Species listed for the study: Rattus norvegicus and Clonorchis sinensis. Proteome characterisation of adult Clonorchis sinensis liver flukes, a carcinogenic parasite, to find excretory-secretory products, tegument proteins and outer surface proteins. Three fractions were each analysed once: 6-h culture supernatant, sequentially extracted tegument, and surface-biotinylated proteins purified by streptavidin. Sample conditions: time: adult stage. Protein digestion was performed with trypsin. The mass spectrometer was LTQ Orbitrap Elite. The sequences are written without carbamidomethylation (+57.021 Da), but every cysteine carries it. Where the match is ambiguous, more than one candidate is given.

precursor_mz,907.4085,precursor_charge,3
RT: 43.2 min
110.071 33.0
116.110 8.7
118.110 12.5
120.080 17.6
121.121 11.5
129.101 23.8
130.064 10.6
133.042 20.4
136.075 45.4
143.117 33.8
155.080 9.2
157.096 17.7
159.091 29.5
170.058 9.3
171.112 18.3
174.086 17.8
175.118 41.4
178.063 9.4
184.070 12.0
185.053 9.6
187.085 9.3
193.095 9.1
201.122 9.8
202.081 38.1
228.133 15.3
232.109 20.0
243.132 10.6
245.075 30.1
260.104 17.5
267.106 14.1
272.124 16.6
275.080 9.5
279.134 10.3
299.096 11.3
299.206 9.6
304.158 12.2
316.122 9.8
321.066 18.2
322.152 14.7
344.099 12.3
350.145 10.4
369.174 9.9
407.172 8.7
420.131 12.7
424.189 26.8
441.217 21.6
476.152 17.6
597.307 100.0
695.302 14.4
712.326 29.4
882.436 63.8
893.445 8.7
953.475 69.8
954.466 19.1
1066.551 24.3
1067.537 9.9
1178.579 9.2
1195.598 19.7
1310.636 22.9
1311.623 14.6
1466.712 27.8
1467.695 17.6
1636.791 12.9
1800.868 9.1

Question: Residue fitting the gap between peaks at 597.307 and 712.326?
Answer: Delta = 115.019; match: aspartate (D) (residue mass 115.027).

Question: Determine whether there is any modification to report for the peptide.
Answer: Modifications to report: none.

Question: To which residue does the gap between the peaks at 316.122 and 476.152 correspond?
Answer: The residue matching the gap of 160.030 is cysteine (C) with carbamidomethylation, residue mass 160.031.

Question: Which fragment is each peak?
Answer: 175.12 (y1), 304.16 (y2), 441.22 (y3), 597.31 (y5), 712.33 (y6), 882.44 (y8), 953.48 (y9), 1066.55 (y10), 1195.60 (y11), 1310.64 (y12), 1466.71 (y14), 202.08 (b2), 316.12 (b3), 476.15 (b4), 424.19 (y3-NH3), 695.30 (y6-NH3), 1178.58 (y11-NH3), 184.07 (b2-H2O), 185.05 (b2-NH3), 299.10 (b3-NH3), 174.09 (a2), 129.10 (int GV-CO), 143.12 (int GI-CO), 157.10 (int GV), 171.11 (int GI), 228.13 (int GIG), 232.11 (int CV-CO), 243.13 (int EL), 245.08 (int DE), 260.10 (int CV), 267.11 (int HE), 272.12 (int GVD), 275.08 (int NC), 321.07 (int CC), 322.15 (int WY-CO), 350.15 (int WY), 407.17 (int WYG), 420.13 (int CCV), 110.07 (imm(H)), 133.04 (imm(C(cam))), 136.08 (imm(Y)), 159.09 (imm(W))

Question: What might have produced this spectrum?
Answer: NSNCCVWYGIGVDELAGLDGVHER
Confidence in the match: 0.99